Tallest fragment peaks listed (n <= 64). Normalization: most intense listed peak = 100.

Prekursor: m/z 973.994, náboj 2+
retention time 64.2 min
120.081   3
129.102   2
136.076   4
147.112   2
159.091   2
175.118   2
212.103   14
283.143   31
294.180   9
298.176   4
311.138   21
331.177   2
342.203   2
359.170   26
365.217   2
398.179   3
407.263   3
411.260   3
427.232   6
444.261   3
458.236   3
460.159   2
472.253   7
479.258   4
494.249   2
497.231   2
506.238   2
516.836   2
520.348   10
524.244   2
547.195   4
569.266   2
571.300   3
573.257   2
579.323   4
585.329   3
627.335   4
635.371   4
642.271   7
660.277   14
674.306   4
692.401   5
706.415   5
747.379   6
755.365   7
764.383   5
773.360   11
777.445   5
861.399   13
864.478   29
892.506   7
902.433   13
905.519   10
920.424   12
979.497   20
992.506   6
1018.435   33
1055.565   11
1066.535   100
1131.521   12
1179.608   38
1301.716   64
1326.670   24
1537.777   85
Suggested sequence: FYVPNFISDSAADLIFK
Certainty: confident, 99%
Other possibilities: none found
Monoisotopic mass: 1945.9826 Da | Matched intensity: 60% | Cleavages seen: 14 of 16 | Observed mass: 1945.973 Da
Ion assignments:
- 147.112: y1
- 294.180: y2
- 407.263: y3
- 520.348: y4
- 635.371: y5
- 706.415: y6
- 777.445: y7
- 864.478: y8
- 979.497: y9
- 1066.535: y10
- 1179.608: y11
- 1326.670: y12
- 1537.777: y14
- 311.138: b2
- 129.102: y1-H2O
- 283.143: a2
- 212.103: int(PN)
- 359.170: int(PNF)
- 458.236: int(VPNF)
- 472.253: int(PNFI)
- 674.306: int(PNFISD)
- 120.081: imm(F)
- 136.076: imm(Y)

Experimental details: The sample analysed here came from Polytomella sp. SAG 198.80. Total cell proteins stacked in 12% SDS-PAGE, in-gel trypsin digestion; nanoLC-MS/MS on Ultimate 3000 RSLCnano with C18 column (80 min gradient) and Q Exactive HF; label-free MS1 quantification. Recorded for this sample: strain: SAG 198.80; material: cells; medium: HAP medium with acetate (1 gC/L); time: exponential growth phase. Protein cleavage by trypsin. The mass spectrometer was Q Exactive HF.